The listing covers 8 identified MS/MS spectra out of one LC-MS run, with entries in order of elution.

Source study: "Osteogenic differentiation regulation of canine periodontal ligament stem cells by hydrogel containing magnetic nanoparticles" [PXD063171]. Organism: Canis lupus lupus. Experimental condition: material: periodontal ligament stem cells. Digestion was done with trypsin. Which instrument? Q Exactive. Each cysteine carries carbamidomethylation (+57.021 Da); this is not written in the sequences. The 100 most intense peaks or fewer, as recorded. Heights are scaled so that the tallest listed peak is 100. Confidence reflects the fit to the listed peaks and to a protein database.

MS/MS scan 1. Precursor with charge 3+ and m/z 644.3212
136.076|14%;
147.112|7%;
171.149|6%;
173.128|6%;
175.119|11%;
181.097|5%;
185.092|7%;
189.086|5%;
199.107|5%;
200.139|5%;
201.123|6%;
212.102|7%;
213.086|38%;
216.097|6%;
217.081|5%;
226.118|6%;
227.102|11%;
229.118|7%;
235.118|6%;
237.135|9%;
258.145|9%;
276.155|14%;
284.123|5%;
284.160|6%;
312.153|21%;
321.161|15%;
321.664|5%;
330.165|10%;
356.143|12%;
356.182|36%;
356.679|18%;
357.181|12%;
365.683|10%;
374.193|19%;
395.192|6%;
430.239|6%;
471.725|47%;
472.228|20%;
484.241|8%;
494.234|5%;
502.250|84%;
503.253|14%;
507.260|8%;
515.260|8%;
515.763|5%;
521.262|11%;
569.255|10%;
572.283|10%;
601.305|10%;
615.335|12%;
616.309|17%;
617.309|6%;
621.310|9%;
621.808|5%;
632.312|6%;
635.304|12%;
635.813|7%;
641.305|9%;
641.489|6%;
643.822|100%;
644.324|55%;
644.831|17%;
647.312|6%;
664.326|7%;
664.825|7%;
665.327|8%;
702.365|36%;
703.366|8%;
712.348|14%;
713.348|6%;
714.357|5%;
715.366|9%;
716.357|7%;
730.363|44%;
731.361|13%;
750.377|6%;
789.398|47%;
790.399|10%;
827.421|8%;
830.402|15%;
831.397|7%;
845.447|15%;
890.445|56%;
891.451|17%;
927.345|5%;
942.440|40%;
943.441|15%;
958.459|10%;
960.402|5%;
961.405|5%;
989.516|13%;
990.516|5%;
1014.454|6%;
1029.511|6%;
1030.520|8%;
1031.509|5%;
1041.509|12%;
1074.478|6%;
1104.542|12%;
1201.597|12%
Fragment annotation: 147.112 y1 +K, 276.155 y2 +E, 502.250 y4 +PE, 615.335 y5 +L, 702.365 y6 +S, 789.398 y7 +S, 890.445 y8 +T, 989.516 y9 +V, 1104.542 y10 +D, 1201.597 y11 +P, 601.305 y11(2+), 237.135 b2 +HV, 374.193 b3 +H, 330.165 b6(2+) +PTS, 730.363 b7 +A, 365.683 b7(2+), 827.421 b8 +P, 942.440 b9 +D, 471.725 b9(2+), 1041.509 b10 +V, 521.262 b10(2+), 715.366 b14(2+), 258.145 y2-H2O, 484.241 y4-H2O, 356.182 b3-H2O, 321.161 b6-H2O(2+), 712.348 b7-H2O, 356.679 b7-H2O(2+), 644.324 parent(3+), 173.128 int(VT-CO), 181.097 int(PT-H2O), 185.092 int(PD-CO), 189.086 int(TS), 199.107 int(PT), 201.123 int(VT), 213.086 int(PD), 227.102 int(PE), 235.118 int(HP), 284.123 int(APD), 312.153 int(PDV), 356.143 int(PEE), 569.255 int(PTSAPD), 321.664 b6-H2O(2+) M+1, 357.181 b7-H2O(2+) M+1, 472.228 b9(2+) M+1, 503.253 y4 M+1, 703.366 y6 M+1, 713.348 b7-H2O M+1, 714.357 b7-H2O M+2, 731.361 b7 M+1, 790.399 y7 M+1, 891.451 y8 M+1, 943.441 b9 M+1, 990.516 y9 M+1
Possible peptides:
  HVHPTSAPDVTSSLPEEK: 99%

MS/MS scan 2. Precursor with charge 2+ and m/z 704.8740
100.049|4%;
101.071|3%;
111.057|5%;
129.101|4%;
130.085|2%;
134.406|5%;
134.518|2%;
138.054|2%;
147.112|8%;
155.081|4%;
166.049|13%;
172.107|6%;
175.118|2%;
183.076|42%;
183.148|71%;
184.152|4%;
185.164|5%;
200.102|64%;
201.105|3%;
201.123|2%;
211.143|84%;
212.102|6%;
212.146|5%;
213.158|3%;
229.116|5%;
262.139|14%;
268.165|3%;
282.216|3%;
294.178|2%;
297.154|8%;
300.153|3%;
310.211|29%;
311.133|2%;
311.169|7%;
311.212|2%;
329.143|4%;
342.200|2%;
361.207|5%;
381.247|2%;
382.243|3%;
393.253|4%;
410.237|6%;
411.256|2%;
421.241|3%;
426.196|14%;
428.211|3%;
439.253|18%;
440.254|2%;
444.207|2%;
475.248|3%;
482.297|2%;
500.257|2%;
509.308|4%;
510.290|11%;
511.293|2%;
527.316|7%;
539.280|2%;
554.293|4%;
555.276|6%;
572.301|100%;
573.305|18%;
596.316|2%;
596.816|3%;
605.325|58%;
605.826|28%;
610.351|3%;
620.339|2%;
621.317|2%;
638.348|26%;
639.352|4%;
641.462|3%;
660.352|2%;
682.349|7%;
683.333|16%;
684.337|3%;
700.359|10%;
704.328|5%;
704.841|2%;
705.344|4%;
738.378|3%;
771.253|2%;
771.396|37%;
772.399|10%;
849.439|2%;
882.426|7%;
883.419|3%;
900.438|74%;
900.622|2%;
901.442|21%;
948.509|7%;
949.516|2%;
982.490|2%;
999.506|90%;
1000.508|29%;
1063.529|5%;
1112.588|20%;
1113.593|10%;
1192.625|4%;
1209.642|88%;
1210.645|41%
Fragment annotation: 147.112 y1 +K, 262.139 y2 +D, 361.207 y3 +V, 475.248 y4 +N, 572.301 y5 +P, 700.359 y6 +Q, 771.396 y7 +A, 900.438 y8 +E, 999.506 y9 +V, 500.257 y9(2+), 1112.588 y10 +L, 1209.642 y11 +P, 605.325 y11(2+), 200.102 b2 +AQ, 297.154 b3 +P, 410.237 b4 +L, 509.308 b5 +V, 638.348 b6 +E, 129.101 y1-H2O, 130.085 y1-NH3, 554.293 y5-H2O, 555.276 y5-NH3, 682.349 y6-H2O, 683.333 y6-NH3, 882.426 y8-H2O, 1192.625 y11-NH3, 596.316 y11-H2O(2+), 596.816 y11-NH3(2+), 660.352 y12-H2O(2+), 183.076 b2-NH3, 620.339 b6-H2O, 621.317 b6-NH3, 172.107 a2, 382.243 a4, 610.351 a6, 183.148 int(PL-CO), 185.164 int(LV-CO), 201.123 int(VE-CO), 211.143 int(PL), 212.102 int(PN), 213.158 int(LV), 229.116 int(VE), 300.153 int(VEA), 310.211 int(PLV), 311.133 int(EAQ-H2O), 311.169 int(PNV), 329.143 int(EAQ), 342.200 int(LVE), 426.196 int(EAQP), 428.211 int(VEAQ), 439.253 int(PLVE), 510.290 int(PLVEA), 101.071 immonium Q, 184.152 int(PL-CO) M+1, 201.105 b2 M+1, 212.146 int(PL) M+1, 311.212 int(PLV) M+1, 440.254 int(PLVE) M+1, 511.293 int(PLVEA) M+1, 573.305 y5 M+1, 605.826 y11(2+) M+1, 639.352 b6 M+1, 684.337 y6-NH3 M+1, 772.399 y7 M+1, 901.442 y8 M+1, 1000.508 y9 M+1, 1113.593 y10 M+1, 1210.645 y11 M+1
Possible peptides:
  AQPLVEAQPNVDK: 99%

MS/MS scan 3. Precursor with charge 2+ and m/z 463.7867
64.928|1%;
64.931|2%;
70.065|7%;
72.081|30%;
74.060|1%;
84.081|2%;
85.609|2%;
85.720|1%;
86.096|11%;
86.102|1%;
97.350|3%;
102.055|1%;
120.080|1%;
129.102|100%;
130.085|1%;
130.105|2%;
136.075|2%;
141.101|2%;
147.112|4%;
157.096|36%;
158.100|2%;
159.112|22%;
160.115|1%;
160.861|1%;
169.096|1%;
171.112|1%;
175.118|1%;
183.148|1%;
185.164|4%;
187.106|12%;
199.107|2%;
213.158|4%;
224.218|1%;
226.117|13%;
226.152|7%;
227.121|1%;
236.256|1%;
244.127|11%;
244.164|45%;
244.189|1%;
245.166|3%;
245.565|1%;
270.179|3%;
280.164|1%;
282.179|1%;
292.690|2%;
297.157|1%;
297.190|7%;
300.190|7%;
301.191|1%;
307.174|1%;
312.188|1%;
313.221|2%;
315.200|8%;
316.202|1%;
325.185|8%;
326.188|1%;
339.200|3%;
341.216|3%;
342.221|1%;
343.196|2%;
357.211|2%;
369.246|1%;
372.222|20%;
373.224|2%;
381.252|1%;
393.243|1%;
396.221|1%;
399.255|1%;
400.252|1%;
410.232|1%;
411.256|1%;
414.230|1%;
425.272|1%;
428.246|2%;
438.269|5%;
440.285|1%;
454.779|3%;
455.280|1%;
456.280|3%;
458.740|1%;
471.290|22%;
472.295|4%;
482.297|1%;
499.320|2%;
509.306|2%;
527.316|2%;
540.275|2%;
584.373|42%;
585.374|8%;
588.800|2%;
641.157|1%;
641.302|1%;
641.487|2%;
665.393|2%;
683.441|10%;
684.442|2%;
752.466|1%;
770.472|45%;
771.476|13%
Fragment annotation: 147.112 y1 +K, 244.164 y2 +P, 315.200 y3 +A, 372.222 y4 +G, 471.290 y5 +V, 584.373 y6 +L, 292.690 y6(2+), 683.441 y7 +V, 770.472 y8 +S, 157.096 b2 +GV, 244.127 b3 +S, 343.196 b4 +V, 456.280 b5 +L, 130.085 y1-NH3, 226.152 y2-H2O, 297.190 y3-H2O, 752.466 y8-H2O, 226.117 b3-H2O, 325.185 b4-H2O, 438.269 b5-H2O, 665.393 b8-H2O, 129.102 a2, 454.779 parent-H2O(2+), 141.101 int(AP-CO), 159.112 int(VS-CO), 169.096 int(AP), 185.164 int(VL-CO), 187.106 int(VS), 213.158 int(VL), 270.179 int(LVG), 282.179 int(SVL-H2O), 300.190 int(SVL), 341.216 int(LVGA), 369.246 int(VLVG), 399.255 int(VSVL), 70.065 immonium P, 72.081 immonium V, 84.081 immonium K-NH3, 86.096 immonium L/I, 130.105 a2 M+1, 158.100 b2 M+1, 160.115 int(VS-CO) M+1, 227.121 b3-H2O M+1, 245.166 y2 M+1, 301.191 int(SVL) M+1, 316.202 y3 M+1, 326.188 b4-H2O M+1, 342.221 int(LVGA) M+1, 373.224 y4 M+1, 455.280 parent-H2O(2+) M+1, 472.295 y5 M+1, 585.374 y6 M+1, 684.442 y7 M+1, 771.476 y8 M+1
Possible peptides:
  GVSVLVGAPK: 99%

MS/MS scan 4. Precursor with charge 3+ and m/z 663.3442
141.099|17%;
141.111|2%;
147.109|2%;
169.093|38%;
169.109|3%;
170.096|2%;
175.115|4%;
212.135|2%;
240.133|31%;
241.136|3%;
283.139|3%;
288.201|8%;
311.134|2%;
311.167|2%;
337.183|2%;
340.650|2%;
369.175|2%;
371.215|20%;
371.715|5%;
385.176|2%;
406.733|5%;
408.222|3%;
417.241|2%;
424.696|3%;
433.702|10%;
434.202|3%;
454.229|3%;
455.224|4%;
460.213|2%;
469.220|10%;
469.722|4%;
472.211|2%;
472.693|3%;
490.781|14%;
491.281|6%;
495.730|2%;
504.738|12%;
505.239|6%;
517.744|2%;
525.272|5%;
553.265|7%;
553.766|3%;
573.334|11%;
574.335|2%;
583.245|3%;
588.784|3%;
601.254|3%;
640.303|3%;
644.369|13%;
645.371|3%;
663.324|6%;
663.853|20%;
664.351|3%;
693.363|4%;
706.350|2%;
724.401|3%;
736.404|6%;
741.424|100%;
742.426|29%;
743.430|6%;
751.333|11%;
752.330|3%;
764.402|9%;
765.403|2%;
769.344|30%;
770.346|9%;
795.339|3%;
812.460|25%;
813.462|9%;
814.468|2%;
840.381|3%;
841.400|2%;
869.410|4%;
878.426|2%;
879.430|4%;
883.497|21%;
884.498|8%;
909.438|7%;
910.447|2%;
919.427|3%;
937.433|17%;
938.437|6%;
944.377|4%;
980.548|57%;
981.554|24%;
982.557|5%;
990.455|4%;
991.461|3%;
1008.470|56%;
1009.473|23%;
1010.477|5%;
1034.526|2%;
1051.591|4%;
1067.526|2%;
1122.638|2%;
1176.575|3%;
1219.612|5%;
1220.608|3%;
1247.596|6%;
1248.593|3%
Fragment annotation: 288.201 y2 +IR, 417.241 y3 +E, 573.334 y5 +GV, 644.369 y6 +A, 741.424 y7 +P, 371.215 y7(2+), 812.460 y8 +A, 406.733 y8(2+), 883.497 y9 +A, 980.548 y10 +P, 490.781 y10(2+), 1051.591 y11 +A, 472.211 b4, 601.254 b5 +E, 769.344 b7 +PA, 385.176 b7(2+), 433.702 b8(2+) +P, 937.433 b9 +A, 469.220 b9(2+), 1008.470 b10 +A, 504.738 b10(2+), 553.265 b11(2+) +P, 588.784 b12(2+) +A, 1247.596 b13 +A, 724.401 y7-NH3, 583.245 b5-H2O, 340.650 b6-H2O(2+), 751.333 b7-H2O, 424.696 b8-H2O(2+), 919.427 b9-H2O, 460.213 b9-H2O(2+), 990.455 b10-H2O, 495.730 b10-H2O(2+), 909.438 a9, 240.133 int(APA), 311.167 int(APAA), 337.183 int(PAPA), 408.222 int(PAPAA), 454.229 int(PAGVE), 241.136 int(APA) M+1, 371.715 y7(2+) M+1, 434.202 b8(2+) M+1, 469.722 b9(2+) M+1, 491.281 y10(2+) M+1, 505.239 b10(2+) M+1, 553.766 b11(2+) M+1, 574.335 y5 M+1, 645.371 y6 M+1, 742.426 y7 M+1, 743.430 y7 M+2, 752.330 b7-H2O M+1, 770.346 b7 M+1, 813.462 y8 M+1, 814.468 y8 M+2, 884.498 y9 M+1, 910.447 a9 M+1, 938.437 b9 M+1, 981.554 y10 M+1, 982.557 y10 M+2, 991.461 b10-H2O M+1, 1009.473 b10 M+1, 1010.477 b10 M+2, 1248.593 b13 M+1
Possible peptides:
  EDAREPAPAAPAAPAGVEIR: 99%

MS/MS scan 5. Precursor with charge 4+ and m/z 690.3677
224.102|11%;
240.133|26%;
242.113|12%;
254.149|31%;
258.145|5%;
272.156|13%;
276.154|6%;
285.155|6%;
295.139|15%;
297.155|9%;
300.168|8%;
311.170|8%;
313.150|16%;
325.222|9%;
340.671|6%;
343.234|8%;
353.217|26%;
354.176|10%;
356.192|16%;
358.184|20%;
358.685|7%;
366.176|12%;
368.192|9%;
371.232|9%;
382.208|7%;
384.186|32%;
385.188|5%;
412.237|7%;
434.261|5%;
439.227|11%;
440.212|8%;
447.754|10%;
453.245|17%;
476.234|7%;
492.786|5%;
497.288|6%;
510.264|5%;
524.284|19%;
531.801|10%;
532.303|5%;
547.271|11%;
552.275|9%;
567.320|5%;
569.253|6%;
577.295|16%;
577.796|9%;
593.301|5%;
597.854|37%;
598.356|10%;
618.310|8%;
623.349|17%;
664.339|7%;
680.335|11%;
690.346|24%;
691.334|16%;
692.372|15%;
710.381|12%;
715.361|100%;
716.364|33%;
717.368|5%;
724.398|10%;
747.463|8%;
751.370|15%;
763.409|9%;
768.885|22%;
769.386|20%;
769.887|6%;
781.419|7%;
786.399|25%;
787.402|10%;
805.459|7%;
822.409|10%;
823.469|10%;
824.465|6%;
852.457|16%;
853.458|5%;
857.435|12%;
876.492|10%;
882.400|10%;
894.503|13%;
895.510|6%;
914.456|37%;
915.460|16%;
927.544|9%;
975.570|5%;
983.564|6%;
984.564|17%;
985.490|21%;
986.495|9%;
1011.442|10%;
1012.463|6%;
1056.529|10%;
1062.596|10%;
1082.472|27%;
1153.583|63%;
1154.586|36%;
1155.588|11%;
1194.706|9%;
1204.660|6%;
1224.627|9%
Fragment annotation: 276.154 y2 +EK, 476.234 y4 +AE, 547.271 y5 +A, 618.310 y6 +A, 715.361 y7 +P, 358.184 y7(2+), 786.399 y8 +A, 857.435 y9 +A, 914.456 y10 +G, 985.490 y11 +A, 1056.529 y12 +A, 1153.583 y13 +P, 577.295 y13(2+), 1224.627 y14 +A, 768.885 y18(2+), 371.232 b4, 724.398 b9, 823.469 b10 +V, 894.503 b11 +A, 258.145 y2-H2O, 254.149 b3-H2O, 353.217 b4-H2O, 805.459 b10-H2O, 876.492 b11-H2O, 1062.596 b13-H2O, 1204.660 b15-H2O, 343.234 a4, 224.102 int(PGS-H2O), 240.133 int(AAP), 242.113 int(PGS), 285.155 int(GGAV), 297.155 int(AAPG), 311.170 int(AAPA), 313.150 int(APGS), 354.176 int(PAGGA), 368.192 int(PAAGA), 384.186 int(PGSAA), 439.227 int(PAAGAA), 440.212 int(PAAAE), 453.245 int(PAGGAV), 569.253 int(PAAAEE), 358.685 y7(2+) M+1, 385.188 int(PGSAA) M+1, 577.796 y13(2+) M+1, 716.364 y7 M+1, 717.368 y7 M+2, 769.386 y18(2+) M+1, 769.887 y18(2+) M+2, 787.402 y8 M+1, 824.465 b10 M+1, 895.510 b11 M+1, 915.460 y10 M+1, 986.495 y11 M+1, 1154.586 y13 M+1, 1155.588 y13 M+2
Possible peptides:
  LASVPAGGAVAVSAAPGSAAPAAGAAPAAAEEK: 99%

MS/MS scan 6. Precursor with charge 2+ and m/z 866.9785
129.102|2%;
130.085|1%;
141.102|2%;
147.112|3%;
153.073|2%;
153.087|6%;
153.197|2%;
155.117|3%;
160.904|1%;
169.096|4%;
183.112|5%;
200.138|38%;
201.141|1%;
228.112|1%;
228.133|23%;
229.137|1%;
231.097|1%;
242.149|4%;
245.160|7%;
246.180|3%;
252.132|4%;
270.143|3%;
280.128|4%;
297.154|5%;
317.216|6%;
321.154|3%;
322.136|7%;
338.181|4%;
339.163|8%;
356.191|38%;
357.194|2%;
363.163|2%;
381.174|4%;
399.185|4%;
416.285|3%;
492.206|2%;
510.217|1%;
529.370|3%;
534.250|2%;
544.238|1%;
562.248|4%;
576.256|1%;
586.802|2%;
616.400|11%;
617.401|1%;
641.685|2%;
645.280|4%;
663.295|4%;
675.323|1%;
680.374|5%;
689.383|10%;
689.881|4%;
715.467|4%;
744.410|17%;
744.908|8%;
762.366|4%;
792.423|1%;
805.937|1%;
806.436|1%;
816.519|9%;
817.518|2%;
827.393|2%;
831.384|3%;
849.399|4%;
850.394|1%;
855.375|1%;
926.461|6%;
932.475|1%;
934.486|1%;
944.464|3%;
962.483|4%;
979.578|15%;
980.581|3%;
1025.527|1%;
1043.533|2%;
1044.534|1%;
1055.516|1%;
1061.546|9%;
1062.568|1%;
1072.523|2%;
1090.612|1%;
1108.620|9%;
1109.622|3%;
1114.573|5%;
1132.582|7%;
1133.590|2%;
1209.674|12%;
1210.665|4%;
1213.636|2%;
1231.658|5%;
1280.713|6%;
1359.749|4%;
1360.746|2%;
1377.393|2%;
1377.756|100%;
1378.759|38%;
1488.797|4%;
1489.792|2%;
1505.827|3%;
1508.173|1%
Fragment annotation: 147.112 y1 +K, 246.180 y2 +V, 317.216 y3 +A, 416.285 y4 +V, 529.370 y5 +L, 616.400 y6 +S, 715.467 y7 +V, 816.519 y8 +T, 979.578 y9 +Y, 1108.620 y10 +E, 1209.674 y11 +T, 1280.713 y12 +A, 1377.756 y13 +P, 689.383 y13(2+), 1505.827 y14 +Q, 228.133 b2 +NL, 356.191 b3 +Q, 129.102 y1-H2O, 130.085 y1-NH3, 1090.612 y10-H2O, 1359.749 y13-H2O, 680.374 y13-H2O(2+), 1488.797 y14-NH3, 744.410 y14-H2O(2+), 338.181 b3-H2O, 339.163 b3-NH3, 200.138 a2, 141.102 int(PA-CO), 169.096 int(PA), 231.097 int(TE), 242.149 int(LQ), 252.132 int(PAT-H2O), 270.143 int(PAT), 297.154 int(QPA), 399.185 int(PATE), 562.248 int(PATEY), 663.295 int(PATEYT), 201.141 a2 M+1, 229.137 b2 M+1, 357.194 b3 M+1, 617.401 y6 M+1, 689.881 y13(2+) M+1, 744.908 y14-H2O(2+) M+1, 817.518 y8 M+1, 980.581 y9 M+1, 1109.622 y10 M+1, 1360.746 y13-H2O M+1, 1378.759 y13 M+1, 1489.792 y14-NH3 M+1
Possible peptides:
  NLQPATEYTVSLVAVK: 99%

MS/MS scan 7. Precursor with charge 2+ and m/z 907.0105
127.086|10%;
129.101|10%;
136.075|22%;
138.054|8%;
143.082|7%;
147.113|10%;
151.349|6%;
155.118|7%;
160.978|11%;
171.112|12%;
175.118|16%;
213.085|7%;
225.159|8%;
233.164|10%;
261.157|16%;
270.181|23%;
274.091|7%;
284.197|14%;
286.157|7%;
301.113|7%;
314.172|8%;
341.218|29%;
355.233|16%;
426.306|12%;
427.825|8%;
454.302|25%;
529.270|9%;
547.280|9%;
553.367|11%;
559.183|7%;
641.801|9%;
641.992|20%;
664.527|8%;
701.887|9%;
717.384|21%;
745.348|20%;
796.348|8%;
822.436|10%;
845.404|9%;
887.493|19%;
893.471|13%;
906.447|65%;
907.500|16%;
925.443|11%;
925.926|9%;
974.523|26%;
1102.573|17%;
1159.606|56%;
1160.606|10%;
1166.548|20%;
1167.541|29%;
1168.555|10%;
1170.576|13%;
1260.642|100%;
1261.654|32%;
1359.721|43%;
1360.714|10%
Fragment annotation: 175.118 y1 +R, 547.280 y5, 717.384 y7 +GL, 887.493 y9 +GL, 974.523 y10 +S, 1102.573 y12 +GA, 1159.606 y13 +G, 1260.642 y14 +T, 1359.721 y15 +V, 171.112 b2 +GL, 270.181 b3 +V, 341.218 b4 +A, 454.302 b5 +L, 553.367 b6 +V, 529.270 y5-H2O, 426.306 a5, 284.197 int(LVA), 355.233 int(LGLA), 1160.606 y13 M+1, 1261.654 y14 M+1, 1360.714 y15 M+1
Possible peptides:
  GLVALVTGGASGLGLATAER: 99%

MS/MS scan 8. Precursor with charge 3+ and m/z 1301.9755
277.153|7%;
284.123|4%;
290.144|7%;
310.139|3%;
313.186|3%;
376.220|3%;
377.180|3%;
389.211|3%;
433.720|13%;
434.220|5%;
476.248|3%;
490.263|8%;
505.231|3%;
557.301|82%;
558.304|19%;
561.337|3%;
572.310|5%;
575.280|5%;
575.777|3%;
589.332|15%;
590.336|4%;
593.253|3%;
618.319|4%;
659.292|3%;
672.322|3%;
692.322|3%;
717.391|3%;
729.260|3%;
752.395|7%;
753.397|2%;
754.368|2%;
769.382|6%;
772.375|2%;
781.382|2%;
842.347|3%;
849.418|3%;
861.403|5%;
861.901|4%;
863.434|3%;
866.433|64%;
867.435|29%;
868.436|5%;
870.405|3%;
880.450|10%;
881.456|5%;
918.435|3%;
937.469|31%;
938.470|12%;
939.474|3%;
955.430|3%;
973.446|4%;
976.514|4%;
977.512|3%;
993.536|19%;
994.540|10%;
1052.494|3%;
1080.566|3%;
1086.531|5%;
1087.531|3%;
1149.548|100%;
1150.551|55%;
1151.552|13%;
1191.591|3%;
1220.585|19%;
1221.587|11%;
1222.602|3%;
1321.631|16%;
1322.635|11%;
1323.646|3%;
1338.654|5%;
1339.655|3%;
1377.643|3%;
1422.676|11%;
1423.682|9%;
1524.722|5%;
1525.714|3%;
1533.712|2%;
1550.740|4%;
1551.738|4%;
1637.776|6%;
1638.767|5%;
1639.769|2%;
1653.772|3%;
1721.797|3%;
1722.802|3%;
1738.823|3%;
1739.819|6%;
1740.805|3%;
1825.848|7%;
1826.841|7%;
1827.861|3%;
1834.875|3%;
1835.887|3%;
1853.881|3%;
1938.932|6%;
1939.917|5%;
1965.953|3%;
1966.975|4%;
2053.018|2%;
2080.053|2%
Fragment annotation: 290.144 y2 +DR, 389.211 y3 +V, 557.301 y5 +PA, 672.322 y6 +D, 769.382 y7 +P, 866.433 y8 +P, 433.720 y8(2+), 937.469 y9 +A, 1052.494 y10 +D, 1149.548 y11 +P, 575.280 y11(2+), 1220.585 y12 +A, 1321.631 y13 +T, 1422.676 y14 +T, 1550.740 y15 +Q, 1637.776 y16 +S, 1738.823 y17 +T, 1825.848 y18 +S, 1938.932 y19 +L, 277.153 b2 +YI, 376.220 b3 +V, 490.263 b4 +N, 589.332 b5 +V, 752.395 b6 +Y, 880.450 b7 +Q, 993.536 b8 +I, 1080.566 b9 +S, 1338.654 b11 +EE, 1524.722 b13 +GE, 1739.819 b15 +QS, 1965.953 b17 +LI, 849.418 y8-NH3, 1533.712 y15-NH3, 861.403 y17-NH3(2+), 572.310 b5-NH3, 863.434 b7-NH3, 976.514 b8-NH3, 1191.591 b10-H2O, 1377.643 b12-H2O, 1721.797 b15-H2O, 1834.875 b16-H2O, 561.337 a5, 284.123 int(APD), 310.139 int(PPD), 313.186 int(VNV), 377.180 int(NVY), 476.248 int(VNVY), 593.253 int(PDAPPD), 434.220 y8(2+) M+1, 558.304 y5 M+1, 575.777 y11(2+) M+1, 590.336 b5 M+1, 753.397 b6 M+1, 861.901 y17-NH3(2+) M+1, 867.435 y8 M+1, 868.436 y8 M+2, 881.456 b7 M+1, 938.470 y9 M+1, 939.474 y9 M+2, 977.512 b8-NH3 M+1, 994.540 b8 M+1, 1150.551 y11 M+1, 1151.552 y11 M+2, 1221.587 y12 M+1, 1322.635 y13 M+1, 1323.646 y13 M+2, 1339.655 b11 M+1, 1423.682 y14 M+1, 1525.714 b13 M+1, 1551.738 y15 M+1, 1638.767 y16 M+1, 1639.769 y16 M+2, 1722.802 b15-H2O M+1, 1826.841 y18 M+1, 1835.887 b16-H2O M+1
Possible peptides:
  YIVNVYQISEEGEQSLILSTSQTTAPDAPPDPAVDR: 99%